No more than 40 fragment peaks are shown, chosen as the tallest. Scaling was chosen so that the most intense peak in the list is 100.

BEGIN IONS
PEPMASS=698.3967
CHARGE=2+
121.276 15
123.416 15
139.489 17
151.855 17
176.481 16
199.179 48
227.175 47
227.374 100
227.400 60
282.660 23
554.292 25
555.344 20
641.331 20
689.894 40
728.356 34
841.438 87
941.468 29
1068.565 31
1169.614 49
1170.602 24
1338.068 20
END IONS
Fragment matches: 554.292: y4, 641.331: y5, 728.356: y6, 841.438: y7, 1068.565: y9, 1169.614: y10, 227.175: b2, 555.344: b5, 199.179: a2
Call: ILTNILSSPYFK, 99%
Formula: C67H106N14O18
Calculated mass: 1394.7810 Da
Error: -1.5 ppm
Cleavages seen: 6 of 11
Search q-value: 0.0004
Source protein: Pre-mRNA-splicing factor 38B (PRPF38B, Q5VTL8)
Taxon: Homo sapiens

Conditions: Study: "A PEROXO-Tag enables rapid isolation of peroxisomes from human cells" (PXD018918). The material is from Homo sapiens. The study introduces a peroxisome-targeted 3XHA epitope tag (PEROXO-Tag) and an anti-HA immunoprecipitation workflow for rapid isolation of peroxisomes from HEK293T cells, characterised by proteomics. Sample details: strain: HEK293T; material: whole-cell lysate; extract: none (whole-cell digest); pool: Control-PEROXO and HA-PEROXO cells combined, high pH fractionated. Protease for the digest: trypsin. Recorded on Q Exactive HF-X.